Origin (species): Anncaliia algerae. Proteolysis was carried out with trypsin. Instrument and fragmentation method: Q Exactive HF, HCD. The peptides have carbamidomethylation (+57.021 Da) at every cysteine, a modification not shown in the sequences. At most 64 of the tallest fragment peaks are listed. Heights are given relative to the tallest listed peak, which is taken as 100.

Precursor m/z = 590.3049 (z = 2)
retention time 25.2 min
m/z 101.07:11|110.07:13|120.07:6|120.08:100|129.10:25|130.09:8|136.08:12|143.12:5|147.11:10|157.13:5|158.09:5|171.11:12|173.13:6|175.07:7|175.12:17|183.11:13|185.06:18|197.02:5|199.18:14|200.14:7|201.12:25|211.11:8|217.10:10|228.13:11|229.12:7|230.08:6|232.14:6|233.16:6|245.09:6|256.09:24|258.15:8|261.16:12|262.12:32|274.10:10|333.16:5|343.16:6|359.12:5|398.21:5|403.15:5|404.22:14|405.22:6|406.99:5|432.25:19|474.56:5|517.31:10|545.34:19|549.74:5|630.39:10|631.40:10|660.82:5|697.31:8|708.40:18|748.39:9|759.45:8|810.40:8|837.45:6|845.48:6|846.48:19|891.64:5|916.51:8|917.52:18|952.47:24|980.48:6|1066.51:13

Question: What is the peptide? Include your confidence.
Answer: INDEYISLGR
Match probability: 0.99

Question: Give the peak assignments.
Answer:
| m/z | ion |
|---|---|
| 136.08 | Y immonium |
| 158.09 | y1-NH3 |
| 175.12 | y1 |
| 200.14 | a2 |
| 211.11 | b2-NH3 |
| 228.13 | b2 |
| 232.14 | y2 |
| 258.15 | int. SLG |
| 343.16 | b3 |
| 359.12 | int. NDE |
| 432.25 | y4 |
| 545.34 | y5 |
| 708.40 | y6 |
| 837.45 | y7 |
| 952.47 | y8 |
| 1066.51 | y9 |

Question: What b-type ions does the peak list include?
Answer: b2 and b3.

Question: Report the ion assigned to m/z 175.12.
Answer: m/z 175.12 represents y1, namely the last residue (R), charge 1+.

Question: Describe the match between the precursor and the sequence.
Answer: Calculated m/z 590.3039 implies an error of +1.8 ppm.